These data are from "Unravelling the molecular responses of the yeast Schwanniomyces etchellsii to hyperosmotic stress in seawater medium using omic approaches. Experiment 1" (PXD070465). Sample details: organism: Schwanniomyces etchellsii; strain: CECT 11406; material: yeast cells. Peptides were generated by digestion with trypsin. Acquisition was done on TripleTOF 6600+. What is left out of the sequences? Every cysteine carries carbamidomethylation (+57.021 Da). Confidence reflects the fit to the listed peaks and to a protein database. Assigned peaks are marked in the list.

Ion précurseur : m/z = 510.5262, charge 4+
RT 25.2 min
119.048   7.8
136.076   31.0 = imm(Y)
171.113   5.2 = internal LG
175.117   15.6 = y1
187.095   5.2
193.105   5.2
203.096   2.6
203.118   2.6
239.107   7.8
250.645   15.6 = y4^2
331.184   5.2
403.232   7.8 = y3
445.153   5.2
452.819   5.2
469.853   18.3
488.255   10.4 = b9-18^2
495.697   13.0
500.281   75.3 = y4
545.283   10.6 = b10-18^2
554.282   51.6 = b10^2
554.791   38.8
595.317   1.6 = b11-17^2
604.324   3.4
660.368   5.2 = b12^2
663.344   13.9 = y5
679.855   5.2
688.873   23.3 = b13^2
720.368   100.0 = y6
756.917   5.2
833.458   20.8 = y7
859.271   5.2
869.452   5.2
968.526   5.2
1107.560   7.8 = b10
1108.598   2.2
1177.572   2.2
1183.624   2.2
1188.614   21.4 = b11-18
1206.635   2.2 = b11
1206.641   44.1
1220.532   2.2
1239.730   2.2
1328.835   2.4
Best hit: HTTPRPGVFNVLGYPLDR (very likely, 90%)
PTMs: none | Chemical formula: C93H143N27O25 | Theoretical neutral mass: 2038.0748 Da | Error: +0.4 ppm | Bonds covered: 7 of 17 | Measured neutral mass: 2038.076 Da | Order not fixed by the main ion series: H1-N10, L16-D17